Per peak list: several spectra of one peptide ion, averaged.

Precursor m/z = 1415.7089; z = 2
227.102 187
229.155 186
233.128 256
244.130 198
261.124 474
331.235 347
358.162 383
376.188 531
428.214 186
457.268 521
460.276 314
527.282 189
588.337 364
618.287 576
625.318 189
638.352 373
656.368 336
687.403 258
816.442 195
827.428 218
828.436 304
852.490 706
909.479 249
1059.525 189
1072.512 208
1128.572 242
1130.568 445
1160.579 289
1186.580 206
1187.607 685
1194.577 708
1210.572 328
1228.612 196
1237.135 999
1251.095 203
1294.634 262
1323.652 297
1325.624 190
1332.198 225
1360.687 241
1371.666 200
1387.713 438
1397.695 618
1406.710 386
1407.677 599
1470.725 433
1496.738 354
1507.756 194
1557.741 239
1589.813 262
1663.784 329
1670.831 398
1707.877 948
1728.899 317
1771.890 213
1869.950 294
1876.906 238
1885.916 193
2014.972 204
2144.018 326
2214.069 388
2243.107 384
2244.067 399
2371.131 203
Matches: {"IEDVPQEQRDIFSLTNEEVQELAK": "99%"}
Cleavages seen: 15 of 23
Protein's organism: Escherichia coli
Residues the ladder does not order: I1-E2, P5-D10, L22-K24
Ions assigned:
- 331.235: y3
- 358.162: b3
- 376.188: int. DIF
- 460.276: y4
- 588.337: y5
- 687.403: y6
- 816.442: y7
- 1059.525: y9
- 1072.512: b18 2+
- 1130.568: y19-NH3 2+
- 1160.579: y10
- 1187.607: y20 2+
- 1210.572: b10
- 1228.612: y21-NH3 2+
- 1237.135: y21 2+
- 1294.634: y22 2+
- 1323.652: b11
- 1360.687: y12
- 1406.710: prec-H2O 2+
- 1470.725: b12
- 1507.756: y13
- 1557.741: b13
- 1670.831: b14
- 1771.890: b15
- 1885.916: b16
- 2014.972: b17
- 2144.018: b18
- 2243.107: b19
- 2371.131: b20

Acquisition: The sample material stems from Escherichia coli. Frag. method: HCD.